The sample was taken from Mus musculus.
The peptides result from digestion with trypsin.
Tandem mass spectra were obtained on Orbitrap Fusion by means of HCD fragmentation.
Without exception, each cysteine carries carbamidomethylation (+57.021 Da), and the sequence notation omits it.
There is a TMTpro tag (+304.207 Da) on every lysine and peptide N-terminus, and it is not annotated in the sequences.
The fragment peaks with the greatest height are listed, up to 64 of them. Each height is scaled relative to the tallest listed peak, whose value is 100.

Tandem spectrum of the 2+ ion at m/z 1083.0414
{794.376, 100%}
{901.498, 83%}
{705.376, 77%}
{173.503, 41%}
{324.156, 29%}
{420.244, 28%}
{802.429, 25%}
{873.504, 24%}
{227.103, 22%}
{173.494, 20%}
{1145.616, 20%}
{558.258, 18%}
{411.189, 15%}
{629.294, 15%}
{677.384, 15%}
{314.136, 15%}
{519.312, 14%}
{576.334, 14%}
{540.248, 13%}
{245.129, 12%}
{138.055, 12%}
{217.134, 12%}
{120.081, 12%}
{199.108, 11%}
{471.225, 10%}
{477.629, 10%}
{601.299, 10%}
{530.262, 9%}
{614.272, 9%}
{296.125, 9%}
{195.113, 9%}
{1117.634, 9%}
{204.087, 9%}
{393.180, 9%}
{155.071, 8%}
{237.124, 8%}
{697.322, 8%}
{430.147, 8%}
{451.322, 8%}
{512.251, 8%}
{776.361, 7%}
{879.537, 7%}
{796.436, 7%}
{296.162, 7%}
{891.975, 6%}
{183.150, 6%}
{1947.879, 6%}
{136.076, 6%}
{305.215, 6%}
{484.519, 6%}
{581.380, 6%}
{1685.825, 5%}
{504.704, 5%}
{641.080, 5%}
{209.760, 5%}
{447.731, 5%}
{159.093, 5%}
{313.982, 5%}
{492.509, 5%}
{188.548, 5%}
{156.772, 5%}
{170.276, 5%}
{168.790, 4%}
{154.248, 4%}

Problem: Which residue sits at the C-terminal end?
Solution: Phenylalanine, F.

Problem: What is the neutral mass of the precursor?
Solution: Using (m/z − 1.00728) × 2, the mass is 2164.068 Da.

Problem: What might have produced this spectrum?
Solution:
1. DVGEPVPFPEPPESFAF 0.99

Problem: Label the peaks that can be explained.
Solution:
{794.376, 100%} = y7
{901.498, 83%} = b6
{705.376, 77%} = b4
{173.503, 41%} = ?
{324.156, 29%} = int PEP
{420.244, 28%} = b1
{802.429, 25%} = b5
{873.504, 24%} = a6
{227.103, 22%} = int EP
{173.494, 20%} = ?
{1145.616, 20%} = b8
{558.258, 18%} = int PPESF
{411.189, 15%} = int PPES
{629.294, 15%} = int PPESFA
{677.384, 15%} = a4
{314.136, 15%} = int PES
{519.312, 14%} = b2
{576.334, 14%} = b3
{540.248, 13%} = ?
{245.129, 12%} = int PF
{138.055, 12%} = ?
{217.134, 12%} = int PF-CO
{120.081, 12%} = imm F
{199.108, 11%} = int EP-CO
{471.225, 10%} = y4
{477.629, 10%} = ?
{601.299, 10%} = ?
{530.262, 9%} = ?
{614.272, 9%} = ?
{296.125, 9%} = int PES-H2O
{195.113, 9%} = int PP
{1117.634, 9%} = ?
{204.087, 9%} = ?
{393.180, 9%} = ?
{155.071, 8%} = ?
{237.124, 8%} = y2
{697.322, 8%} = y6
{430.147, 8%} = ?
{451.322, 8%} = ?
{512.251, 8%} = ?
{776.361, 7%} = y7-H2O
{879.537, 7%} = ?
{796.436, 7%} = ?
{296.162, 7%} = ?
{891.975, 6%} = ?
{183.150, 6%} = ?
{1947.879, 6%} = ?
{136.076, 6%} = ?
{305.215, 6%} = cleaved tag
{484.519, 6%} = ?
{581.380, 6%} = ?
{1685.825, 5%} = ?
{504.704, 5%} = ?
{641.080, 5%} = ?
{209.760, 5%} = ?
{447.731, 5%} = ?
{159.093, 5%} = ?
{313.982, 5%} = ?
{492.509, 5%} = ?
{188.548, 5%} = ?
{156.772, 5%} = ?
{170.276, 5%} = ?
{168.790, 4%} = ?
{154.248, 4%} = ?

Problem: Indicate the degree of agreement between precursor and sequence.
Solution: The mass error is -0.3 ppm, as the calculated m/z is 1083.0417.